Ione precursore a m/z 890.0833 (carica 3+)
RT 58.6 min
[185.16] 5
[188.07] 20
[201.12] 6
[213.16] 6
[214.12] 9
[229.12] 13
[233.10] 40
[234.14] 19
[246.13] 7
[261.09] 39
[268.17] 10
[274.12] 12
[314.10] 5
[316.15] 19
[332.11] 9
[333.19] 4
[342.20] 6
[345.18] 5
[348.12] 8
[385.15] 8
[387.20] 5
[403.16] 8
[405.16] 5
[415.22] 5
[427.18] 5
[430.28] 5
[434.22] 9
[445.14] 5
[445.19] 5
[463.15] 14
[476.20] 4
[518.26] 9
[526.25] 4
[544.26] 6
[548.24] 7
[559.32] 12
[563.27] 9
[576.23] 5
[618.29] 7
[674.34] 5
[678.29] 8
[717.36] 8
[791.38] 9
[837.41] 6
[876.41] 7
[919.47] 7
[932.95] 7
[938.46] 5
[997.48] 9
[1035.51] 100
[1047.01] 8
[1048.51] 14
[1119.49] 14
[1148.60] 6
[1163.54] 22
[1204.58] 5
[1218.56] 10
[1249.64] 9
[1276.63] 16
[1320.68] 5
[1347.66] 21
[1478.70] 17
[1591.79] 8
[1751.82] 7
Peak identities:
y2 +SK 234.14
y4 +AE 434.22
y5 +E 563.27
y6 +D 678.29
y7 +L 791.38
y8 +K 919.47
y9 +E 1048.51
y10 +D 1163.54
y11 +I 1276.63
y12 +A 1347.66
y13 +M 1478.70
y14 +L 1591.79
y15 +C(cam) 1751.82
y15^2+ 876.41
y16^2+ +L 932.95
y17^2+ +E 997.48
y18^2+ +V 1047.01
y21^2+ +SDL 1204.58
b2 +ME 261.09
b3 +S 348.12
b4 +D 463.15
b5 +L 576.23
y3-H2O 345.18
b4-H2O 445.14
a2 233.10
a5 548.24
LV-CO internal 185.16
DL-CO internal 201.12
LV internal 213.16
DL internal 229.12
LC(cam)-CO internal 246.13
LC(cam) internal 274.12
ESD-H2O internal 314.10
SDL internal 316.15
ESD internal 332.11
LVE internal 342.20
ELC(cam)-H2O internal 385.15
LC(cam)L internal 387.20
ELC(cam) internal 403.16
C(cam)LM internal 405.16
SDLV internal 415.22
C(cam)LMA internal 476.20
Best candidate: MESDLVELC(cam)LMAIDEKLDEAESK 99%
Mods: carbamidomethylation on C9; Calculated mass: 2667.2329 Da; Backbone bonds with an ion: 19 of 22; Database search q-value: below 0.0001; Source protein: Phosphoribosylamine--glycine ligase (purD, B6ENA9); Residues whose order the peaks leave open: M1-E2, A20-E21, S22-K23

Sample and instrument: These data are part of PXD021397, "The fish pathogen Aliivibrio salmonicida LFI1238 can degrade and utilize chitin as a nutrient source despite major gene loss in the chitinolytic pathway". The sample was sourced from Aliivibrio salmonicida LFI1238. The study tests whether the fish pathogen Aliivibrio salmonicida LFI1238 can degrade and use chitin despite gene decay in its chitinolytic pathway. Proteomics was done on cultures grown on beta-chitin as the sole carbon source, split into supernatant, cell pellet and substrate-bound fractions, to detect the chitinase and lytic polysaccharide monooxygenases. Recorded for this sample: strain: LFI1238; medium: minimal medium with 1% beta-chitin as sole carbon source; time: mid-exponential phase. Protease used: trypsin. The mass spectrometer used was Q Exactive, with HCD as the fragmentation method.